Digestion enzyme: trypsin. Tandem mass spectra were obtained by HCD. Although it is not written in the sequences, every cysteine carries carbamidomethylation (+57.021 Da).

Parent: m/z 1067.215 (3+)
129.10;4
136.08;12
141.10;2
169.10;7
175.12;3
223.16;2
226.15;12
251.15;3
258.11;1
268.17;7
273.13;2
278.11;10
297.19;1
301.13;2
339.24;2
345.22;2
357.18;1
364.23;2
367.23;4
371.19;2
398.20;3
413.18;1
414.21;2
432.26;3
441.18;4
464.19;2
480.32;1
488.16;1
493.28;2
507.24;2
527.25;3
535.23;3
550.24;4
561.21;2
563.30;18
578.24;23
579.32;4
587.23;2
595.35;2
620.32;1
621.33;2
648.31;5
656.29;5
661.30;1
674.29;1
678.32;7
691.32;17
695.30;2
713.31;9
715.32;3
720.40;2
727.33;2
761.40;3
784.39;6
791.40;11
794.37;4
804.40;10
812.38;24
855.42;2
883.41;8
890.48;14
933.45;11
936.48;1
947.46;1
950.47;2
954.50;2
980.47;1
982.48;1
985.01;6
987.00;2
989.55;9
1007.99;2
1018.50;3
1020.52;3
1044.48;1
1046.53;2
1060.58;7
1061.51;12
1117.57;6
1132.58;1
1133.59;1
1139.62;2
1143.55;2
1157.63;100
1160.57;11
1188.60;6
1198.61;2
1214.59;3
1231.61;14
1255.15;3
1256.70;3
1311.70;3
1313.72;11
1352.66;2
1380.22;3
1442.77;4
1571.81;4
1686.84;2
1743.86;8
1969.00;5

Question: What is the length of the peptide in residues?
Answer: It has 29 residues.

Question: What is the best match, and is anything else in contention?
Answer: [Carbamyl]-AYYHLLEQVAPKGDEEGVPAVVIDMSGLR [confident]

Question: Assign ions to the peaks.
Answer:
1157.63 y11
578.24 b4
563.30 y5
691.32 b5
1231.61 b10
890.48 y8
226.15 int PK
1061.51 b8
136.08 imm Y
1160.57 b9
1313.72 y13
791.40 y7
933.45 b7
804.40 b6
278.11 b2
989.55 y9
1743.86 y17
678.32 y6
1060.58 y10
169.10 int AP
268.17 int VAP
985.01 y19++
656.29 int PKGDEE
1969.00 y19
1571.81 y15
1442.77 y14
367.23 int VPAV
579.32 y11++
441.18 b3
550.24 a4
251.15 int HL
1214.59 b10-NH3
398.20 int PKGD
527.25 int PKGDE
1380.22 y26++
1020.52 y20++
1311.70 y25++
175.12 y1
432.26 y4
1255.15 y24++
1256.70 y12
1686.84 y16
141.10 int AP-CO
301.13 int YH
273.13 int YH-CO
493.28 int HLLE
371.19 int LEQ
595.35 int PAVVID
1143.55 b9-NH3
223.16 int HL-CO
414.21 int YHL
364.23 int HLL
464.19 int YYH
1139.62 y11-H2O
345.22 y3
1198.61 y23++
661.30 y6-NH3
1044.48 b8-NH3
936.48 y18++
258.11 int EQ
1133.59 a9 isotope
1132.58 a9
297.19 int APK
357.18 int EQV
413.18 a3
480.32 int PAVVI

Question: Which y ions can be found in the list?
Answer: y1, y3, y4, y5, y6, y7, y8, y9, y10, y11, y12, y13, y14, y15, y16, y17, y18, y19, y20, y23, y24, y25 and y26.

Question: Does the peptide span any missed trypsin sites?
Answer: 1 skipped, after K12.